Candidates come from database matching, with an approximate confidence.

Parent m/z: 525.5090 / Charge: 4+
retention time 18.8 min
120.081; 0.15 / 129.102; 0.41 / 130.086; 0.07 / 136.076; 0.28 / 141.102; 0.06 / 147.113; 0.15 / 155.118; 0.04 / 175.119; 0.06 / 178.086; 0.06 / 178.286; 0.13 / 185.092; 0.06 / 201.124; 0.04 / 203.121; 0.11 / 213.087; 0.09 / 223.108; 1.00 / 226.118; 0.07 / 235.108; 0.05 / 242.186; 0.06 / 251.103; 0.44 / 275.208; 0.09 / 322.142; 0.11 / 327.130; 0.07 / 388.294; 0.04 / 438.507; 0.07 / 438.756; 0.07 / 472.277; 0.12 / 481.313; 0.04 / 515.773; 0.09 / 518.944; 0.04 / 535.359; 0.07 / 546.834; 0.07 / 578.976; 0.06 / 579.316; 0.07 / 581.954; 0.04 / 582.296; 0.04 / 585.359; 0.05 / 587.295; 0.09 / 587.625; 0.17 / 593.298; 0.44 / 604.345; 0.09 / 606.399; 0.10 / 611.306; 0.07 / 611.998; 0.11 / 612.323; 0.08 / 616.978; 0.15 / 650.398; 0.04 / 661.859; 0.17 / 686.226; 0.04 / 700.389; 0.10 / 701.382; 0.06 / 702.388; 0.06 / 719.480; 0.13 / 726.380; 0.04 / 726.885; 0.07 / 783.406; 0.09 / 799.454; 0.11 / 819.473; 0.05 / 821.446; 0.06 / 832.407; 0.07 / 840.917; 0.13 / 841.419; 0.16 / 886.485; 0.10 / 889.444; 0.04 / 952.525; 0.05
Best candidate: SYAPDNEDDMNKLAFLKK (99%)
PTMs: none; Monoisotopic mass: 2098.0041 Da; Cleavages seen: 15 of 17
Matched peaks:
m/z 120.081: immonium F
m/z 129.102: y1-H2O
m/z 130.086: y1-NH3
m/z 136.076: immonium Y
m/z 147.113: y1
m/z 185.092: internal-PD-CO
m/z 213.087: internal-PD
m/z 223.108: a2
m/z 235.108: internal-YA
m/z 242.186: internal-KL
m/z 251.103: b2
m/z 275.208: y2
m/z 322.142: b3
m/z 327.130: internal-PDN
m/z 388.294: y3
m/z 481.313: y8(2+)
m/z 535.359: y4
m/z 546.834: y9(2+)
m/z 593.298: y15(3+)
m/z 604.345: y10(2+)
m/z 606.399: y5
m/z 616.978: y16(3+)
m/z 661.859: y11(2+)
m/z 686.226: internal-PDNEDD
m/z 719.480: y6
m/z 726.380: y12(2+)
m/z 726.885: y12(2+) M+1
m/z 783.406: y13(2+)
m/z 832.407: y14-NH3(2+)
m/z 840.917: y14(2+)
m/z 841.419: y14(2+) M+1
m/z 889.444: y15(2+)
Looks chimeric with: YSVDIPLDK, 2+, precursor 525.28. Ions: y4 472.277, y5 585.359, y6 700.389, y7 799.454, y8 886.485

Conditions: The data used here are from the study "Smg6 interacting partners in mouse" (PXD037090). Sample species: Mus musculus. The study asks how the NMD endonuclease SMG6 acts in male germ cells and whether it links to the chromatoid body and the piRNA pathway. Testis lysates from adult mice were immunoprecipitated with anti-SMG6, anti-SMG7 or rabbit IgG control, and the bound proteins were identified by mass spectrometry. The sample: material: chromatoid body from testis; genotype: control (Smg6 floxed, Ngn3-Cre negative); extract: DDX4 immunoprecipitation (chromatoid body isolation). The peptides result from digestion with trypsin. Tandem mass spectra were obtained on LTQ Orbitrap Elite by means of HCD fragmentation.